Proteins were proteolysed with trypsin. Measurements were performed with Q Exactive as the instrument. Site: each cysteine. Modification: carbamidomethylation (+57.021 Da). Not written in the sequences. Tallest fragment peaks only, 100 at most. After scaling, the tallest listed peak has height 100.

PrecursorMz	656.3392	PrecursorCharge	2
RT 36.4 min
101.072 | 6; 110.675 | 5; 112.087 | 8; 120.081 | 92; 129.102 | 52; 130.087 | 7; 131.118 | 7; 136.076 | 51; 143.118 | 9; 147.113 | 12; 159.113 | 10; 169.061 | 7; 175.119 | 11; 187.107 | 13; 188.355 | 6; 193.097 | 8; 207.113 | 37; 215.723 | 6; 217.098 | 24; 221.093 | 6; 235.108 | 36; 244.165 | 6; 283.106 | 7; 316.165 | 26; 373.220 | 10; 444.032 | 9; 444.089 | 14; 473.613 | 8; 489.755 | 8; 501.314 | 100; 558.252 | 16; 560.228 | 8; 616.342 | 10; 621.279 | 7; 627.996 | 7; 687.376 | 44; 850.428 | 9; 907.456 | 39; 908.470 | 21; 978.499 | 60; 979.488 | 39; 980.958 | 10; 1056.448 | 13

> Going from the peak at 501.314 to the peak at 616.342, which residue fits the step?
Between the peaks lies a gap of 115.028, matching aspartate (D), for which the residue mass is 115.027.

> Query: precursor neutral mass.
Evaluating 2 × (m/z − 1.00728) gives 1310.664 Da.

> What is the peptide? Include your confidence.
FSVAGYADTRPK 0.99

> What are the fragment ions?
immonium R-NH3 (112.09), immonium F (120.08), y1-H2O (129.10), y1-NH3 (130.09), immonium Y (136.08), y1 (147.11), int(SV-CO) (159.11), int(SV) (187.11), int(GY-CO) (193.10), a2 (207.11), b2-H2O (217.10), int(GY) (221.09), b2 (235.11), y2 (244.17), b3-H2O (316.17), y9(2+) (489.76), y4 (501.31), y5 (616.34), y6 (687.38), y8 (907.46), y9 (978.50)